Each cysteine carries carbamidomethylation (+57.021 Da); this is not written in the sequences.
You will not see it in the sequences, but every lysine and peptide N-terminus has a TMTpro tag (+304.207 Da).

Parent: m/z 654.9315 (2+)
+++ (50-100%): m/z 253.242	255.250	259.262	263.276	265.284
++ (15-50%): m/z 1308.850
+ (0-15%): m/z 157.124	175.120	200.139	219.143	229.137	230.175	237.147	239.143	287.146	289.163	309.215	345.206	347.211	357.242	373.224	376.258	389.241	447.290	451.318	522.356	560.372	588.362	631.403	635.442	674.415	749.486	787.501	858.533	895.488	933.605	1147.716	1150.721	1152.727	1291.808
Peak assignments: 451.318 [y1 +K], 522.356 [y2 +A], 635.442 [y3 +L], 749.486 [y4 +N], 933.605 [y6 +AI], 447.290 [b2 +AA], 560.372 [b3 +I], 674.415 [b4 +N], 787.501 [b5 +L], 858.533 [b6 +A], 1308.850 [precursor]
Top candidate: AAINLAK, high, 90%
Share of listed intensity explained: 11%
Backbone bonds with an ion: 6 of 6
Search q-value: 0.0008
Protein match: G protein-coupled receptor 107 (Gpr107, A0A8C2MTU2)
Species: Cricetulus griseus
Measured neutral mass: 1307.848 Da
Order taken from the database: none

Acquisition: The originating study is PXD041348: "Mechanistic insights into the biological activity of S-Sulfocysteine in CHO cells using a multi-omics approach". Biological source: Cricetulus griseus. Experimental condition: run type: fraction series; strain: CHO-K1 GS; material: cells; extract: tryptic peptides, high pH reversed-phase fraction; fraction: fraction 4. Protease used: trypsin. Tandem mass spectra were obtained on timsTOF Pro.